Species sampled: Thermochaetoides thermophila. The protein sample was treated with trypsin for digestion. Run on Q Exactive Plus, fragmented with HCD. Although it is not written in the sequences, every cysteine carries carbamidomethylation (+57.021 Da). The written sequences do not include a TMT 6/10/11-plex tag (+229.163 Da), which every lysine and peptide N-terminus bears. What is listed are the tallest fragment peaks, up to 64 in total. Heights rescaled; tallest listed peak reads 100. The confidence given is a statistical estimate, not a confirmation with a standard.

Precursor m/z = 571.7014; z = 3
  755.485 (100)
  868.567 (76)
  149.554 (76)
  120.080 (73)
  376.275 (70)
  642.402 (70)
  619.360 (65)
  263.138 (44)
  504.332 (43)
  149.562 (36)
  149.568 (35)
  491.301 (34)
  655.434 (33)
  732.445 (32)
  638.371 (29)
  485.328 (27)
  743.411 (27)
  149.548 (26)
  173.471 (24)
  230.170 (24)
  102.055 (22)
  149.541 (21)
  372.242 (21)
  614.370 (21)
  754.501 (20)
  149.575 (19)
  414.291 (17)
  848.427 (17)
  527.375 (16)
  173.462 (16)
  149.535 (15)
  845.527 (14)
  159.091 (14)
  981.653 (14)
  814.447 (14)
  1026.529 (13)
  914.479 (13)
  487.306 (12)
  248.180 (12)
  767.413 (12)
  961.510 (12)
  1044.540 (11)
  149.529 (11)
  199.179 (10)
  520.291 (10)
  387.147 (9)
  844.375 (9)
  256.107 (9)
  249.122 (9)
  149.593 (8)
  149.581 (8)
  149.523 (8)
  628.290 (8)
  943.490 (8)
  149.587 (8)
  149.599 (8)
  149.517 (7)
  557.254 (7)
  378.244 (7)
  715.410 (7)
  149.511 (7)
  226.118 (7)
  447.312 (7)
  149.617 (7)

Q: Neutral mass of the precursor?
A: With 1.00728 as the proton mass, (m/z − 1.00728) × 3 = 1712.082 Da.

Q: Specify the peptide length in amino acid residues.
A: Residue count: 11.

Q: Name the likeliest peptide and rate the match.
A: ALIDLILLDQK
Reliability: high, 99%

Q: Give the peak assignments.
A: y1 (376.275), y2 (504.332), y3 (619.360), y4 (732.445), y5 (845.527), b2 (414.291), b3 (527.375), b4 (642.402), b5 (755.485), b6 (868.567), b7 (981.653), y2-NH3 (487.306), tag ion (230.170)

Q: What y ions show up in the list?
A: y1, y2, y3, y4 and y5.

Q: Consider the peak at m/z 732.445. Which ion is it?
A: m/z 732.445 is labelled y4, which refers to the last 4 residues (LDQK), charge 1+.

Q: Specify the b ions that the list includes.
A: b2, b3, b4, b5, b6 and b7.